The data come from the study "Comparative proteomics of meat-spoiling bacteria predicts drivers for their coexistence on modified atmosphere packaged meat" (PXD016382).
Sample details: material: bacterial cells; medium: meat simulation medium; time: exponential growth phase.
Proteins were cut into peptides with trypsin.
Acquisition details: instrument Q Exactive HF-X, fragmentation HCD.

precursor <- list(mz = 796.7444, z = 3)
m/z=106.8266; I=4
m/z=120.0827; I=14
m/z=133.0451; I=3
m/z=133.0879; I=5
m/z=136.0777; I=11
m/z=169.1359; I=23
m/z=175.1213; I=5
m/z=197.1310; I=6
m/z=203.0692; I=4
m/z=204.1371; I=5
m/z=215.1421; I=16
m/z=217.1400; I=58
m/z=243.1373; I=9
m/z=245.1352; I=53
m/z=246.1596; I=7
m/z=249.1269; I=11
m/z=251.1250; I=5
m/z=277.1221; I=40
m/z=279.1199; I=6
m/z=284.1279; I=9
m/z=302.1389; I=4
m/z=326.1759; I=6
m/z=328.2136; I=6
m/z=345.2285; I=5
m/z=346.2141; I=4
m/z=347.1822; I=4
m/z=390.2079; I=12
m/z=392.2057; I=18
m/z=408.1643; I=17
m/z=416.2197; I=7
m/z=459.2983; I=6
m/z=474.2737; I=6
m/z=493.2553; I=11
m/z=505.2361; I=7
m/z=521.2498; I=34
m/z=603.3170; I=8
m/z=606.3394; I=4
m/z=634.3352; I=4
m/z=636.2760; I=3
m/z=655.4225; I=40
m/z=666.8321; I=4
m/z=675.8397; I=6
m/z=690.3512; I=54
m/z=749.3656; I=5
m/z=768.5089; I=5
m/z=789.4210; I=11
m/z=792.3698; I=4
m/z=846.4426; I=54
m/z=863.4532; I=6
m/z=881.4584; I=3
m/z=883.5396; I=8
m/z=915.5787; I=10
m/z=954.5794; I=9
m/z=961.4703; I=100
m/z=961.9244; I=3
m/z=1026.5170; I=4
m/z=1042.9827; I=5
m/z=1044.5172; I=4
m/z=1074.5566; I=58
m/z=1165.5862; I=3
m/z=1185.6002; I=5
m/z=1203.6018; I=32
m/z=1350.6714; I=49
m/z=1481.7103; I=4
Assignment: EITPGHFVYC(cam)TEADIPVLQAK (strong, 90%)
PTMs: carbamidomethylation on C10 | Precursor mass error: +11.8 ppm | Backbone bonds with an ion: 9 of 20 | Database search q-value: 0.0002 | Source protein: ABC transporter ATP-binding protein (CKN69_08160, A0A5F0N166) | Position in protein: 287-307 | Order not shown by the fragments: E1-I2, T3-V8, C10-E12, P16-V17, Q19-K21
Annotation:
F immonium	120.0827
C(cam) immonium	133.0451
Y immonium	136.0777
a2	215.1421
b2	243.1373
b3-18	326.1759
y6^2	328.2136
y3	346.2141
y4	459.2983
y6	655.4225
y7	768.5089
b8-18	863.4532
b8	881.4584
y8	883.5396
y9	954.5794
b9-18	1026.5170
b9	1044.5172